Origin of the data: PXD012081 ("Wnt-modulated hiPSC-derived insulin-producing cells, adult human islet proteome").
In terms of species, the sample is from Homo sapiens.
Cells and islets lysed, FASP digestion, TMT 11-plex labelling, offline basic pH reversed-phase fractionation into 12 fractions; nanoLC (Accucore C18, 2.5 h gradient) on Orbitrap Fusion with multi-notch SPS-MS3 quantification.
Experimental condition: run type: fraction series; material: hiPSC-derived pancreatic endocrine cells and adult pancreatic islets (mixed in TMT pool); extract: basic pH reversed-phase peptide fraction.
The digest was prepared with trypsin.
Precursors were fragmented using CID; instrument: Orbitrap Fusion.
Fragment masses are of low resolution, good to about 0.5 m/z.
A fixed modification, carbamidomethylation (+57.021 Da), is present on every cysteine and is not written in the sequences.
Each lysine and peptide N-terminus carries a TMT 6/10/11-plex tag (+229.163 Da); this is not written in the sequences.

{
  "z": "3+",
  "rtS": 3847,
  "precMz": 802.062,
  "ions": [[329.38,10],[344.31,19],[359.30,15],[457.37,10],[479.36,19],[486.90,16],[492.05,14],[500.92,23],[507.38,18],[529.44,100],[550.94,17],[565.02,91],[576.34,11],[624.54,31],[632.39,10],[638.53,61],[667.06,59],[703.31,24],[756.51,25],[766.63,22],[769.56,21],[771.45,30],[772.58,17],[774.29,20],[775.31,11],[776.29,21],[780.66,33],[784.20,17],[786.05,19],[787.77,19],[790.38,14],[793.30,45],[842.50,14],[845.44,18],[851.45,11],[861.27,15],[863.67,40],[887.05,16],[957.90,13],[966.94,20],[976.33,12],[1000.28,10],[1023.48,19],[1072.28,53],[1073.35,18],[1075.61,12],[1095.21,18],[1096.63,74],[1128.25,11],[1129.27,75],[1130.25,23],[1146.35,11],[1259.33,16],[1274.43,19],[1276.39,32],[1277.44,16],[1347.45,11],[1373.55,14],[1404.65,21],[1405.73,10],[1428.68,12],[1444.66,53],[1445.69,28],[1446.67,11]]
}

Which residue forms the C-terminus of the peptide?
Residue: arginine (R).

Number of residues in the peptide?
The peptide is 21 residues long.

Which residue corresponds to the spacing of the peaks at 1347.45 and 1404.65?
Spacing 57.20 -> glycine (G), residue mass 57.02.

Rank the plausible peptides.
1. VSCISSHGAFGPNSAACLPSR (confident)

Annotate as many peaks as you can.
359.30 [y3], 632.39 [y5], 703.31 [y6], 774.29 [y7], 861.27 [y8], 1129.27 [y11], 1276.39 [y12], 1347.45 [y13], 1404.65 [y14], 771.45 [y15++], 576.34 [b3], 776.29 [b5], 1000.28 [b7], 500.92 [b7++], 529.44 [b8++], 667.06 [b11++], 851.45 [b15++], 887.05 [b16++], 966.94 [b17++], 1023.48 [b18++], 842.50 [b15-H2O++], 957.90 [b17-H2O++], 565.02 [y11++ or b9++], 638.53 [b10++ or y12++], 1072.28 [y10 or b19++], 775.31 [y7 isotope], 1130.25 [y11 isotope], 1277.44 [y12 isotope], 1405.73 [y14 isotope]

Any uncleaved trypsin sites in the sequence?
No missed sites.

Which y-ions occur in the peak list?
y3, y5, y6, y7, y8, y11, y12, y13, y14 and y15.

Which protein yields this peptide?
Laminin subunit alpha-5 (LAMA5, O15230), residues 1204 to 1224.

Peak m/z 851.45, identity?
m/z 851.45 is due to b15++, that is, the first 15 residues (VSCISSHGAFGPNSA), charge 2+.